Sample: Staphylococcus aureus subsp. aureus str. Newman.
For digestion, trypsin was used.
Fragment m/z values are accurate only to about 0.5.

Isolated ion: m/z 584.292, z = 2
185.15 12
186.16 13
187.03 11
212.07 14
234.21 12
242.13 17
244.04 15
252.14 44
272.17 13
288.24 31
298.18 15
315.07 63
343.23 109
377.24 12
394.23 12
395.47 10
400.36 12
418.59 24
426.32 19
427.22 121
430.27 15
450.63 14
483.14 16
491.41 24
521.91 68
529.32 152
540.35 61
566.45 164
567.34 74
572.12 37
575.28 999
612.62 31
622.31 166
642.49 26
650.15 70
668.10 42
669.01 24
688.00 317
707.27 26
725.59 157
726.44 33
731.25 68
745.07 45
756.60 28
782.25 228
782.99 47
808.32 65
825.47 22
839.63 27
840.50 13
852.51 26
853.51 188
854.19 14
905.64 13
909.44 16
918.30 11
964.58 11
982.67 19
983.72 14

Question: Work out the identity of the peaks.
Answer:
343.23: y3
529.32: y4
642.49: y5
756.60: y6
853.51: y7
427.22: y7 2+
315.07: b3
825.47: b7
622.31: b6-NH3
808.32: b7-NH3
575.28: precursor-H2O 2+

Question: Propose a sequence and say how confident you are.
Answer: {"QGEPNLWTGR(+10)": "99%"}

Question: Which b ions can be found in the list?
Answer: b3 and b7.

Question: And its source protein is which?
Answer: Formimidoylglutamase (hutG, A6QJH5), residues 4 to 13.

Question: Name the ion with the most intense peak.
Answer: m/z 575.28 is due to precursor-H2O 2+, that is, the whole peptide after loss of water.